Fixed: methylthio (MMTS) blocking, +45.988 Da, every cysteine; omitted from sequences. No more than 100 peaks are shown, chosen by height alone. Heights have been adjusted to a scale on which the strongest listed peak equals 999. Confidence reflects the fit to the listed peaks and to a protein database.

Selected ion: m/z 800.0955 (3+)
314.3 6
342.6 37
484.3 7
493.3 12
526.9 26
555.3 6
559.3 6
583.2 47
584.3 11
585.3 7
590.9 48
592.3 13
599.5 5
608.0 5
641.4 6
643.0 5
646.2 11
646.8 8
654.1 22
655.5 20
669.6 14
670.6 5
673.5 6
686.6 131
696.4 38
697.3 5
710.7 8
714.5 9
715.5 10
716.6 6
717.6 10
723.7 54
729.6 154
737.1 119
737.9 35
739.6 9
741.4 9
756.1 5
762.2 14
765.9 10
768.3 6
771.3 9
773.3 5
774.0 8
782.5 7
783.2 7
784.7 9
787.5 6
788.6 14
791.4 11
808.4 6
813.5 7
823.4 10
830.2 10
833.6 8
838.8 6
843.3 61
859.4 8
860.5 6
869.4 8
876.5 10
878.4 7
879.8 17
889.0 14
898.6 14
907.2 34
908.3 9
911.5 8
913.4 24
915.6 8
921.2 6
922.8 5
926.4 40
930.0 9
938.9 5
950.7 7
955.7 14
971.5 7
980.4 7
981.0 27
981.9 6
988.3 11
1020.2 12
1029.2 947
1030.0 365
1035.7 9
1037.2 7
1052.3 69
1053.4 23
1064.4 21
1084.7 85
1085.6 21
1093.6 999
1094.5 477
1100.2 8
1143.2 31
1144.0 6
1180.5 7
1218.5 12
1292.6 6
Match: LVEPFQVLYEKPSEFVAQFK, 99%
Modified residues: none | Monoisotopic mass: 2397.2620 Da | Intensity explained: 61% | Cleavages seen: 9 of 19 | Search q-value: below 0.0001 | From protein: Peptidase M24 domain-containing protein (BEMITA_LOCUS7304, A0A9P0ADD1) | Location: 298-317
Annotation: y18 2+ at 1093.6 | y17 2+ at 1029.2 | y18 3+ at 729.6 | y17 3+ at 686.6 | y12 2+ at 737.1 | y18-H2O 2+ at 1084.7 | y9 at 1052.3 | y14 2+ at 843.3 | y10 2+ at 590.9 | b8 at 926.4 | y15 2+ at 907.2 | y19 2+ at 1143.2 | y9 2+ at 526.9 | y9 iso1 at 1053.4 | y16 3+ at 654.1

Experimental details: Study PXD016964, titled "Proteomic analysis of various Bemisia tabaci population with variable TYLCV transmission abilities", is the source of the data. Sample origin: Bemisia tabaci. Digestion: trypsin. The instrument in this experiment was LTQ Orbitrap Velos. The fragment scans are low resolution (about ±0.5 m/z).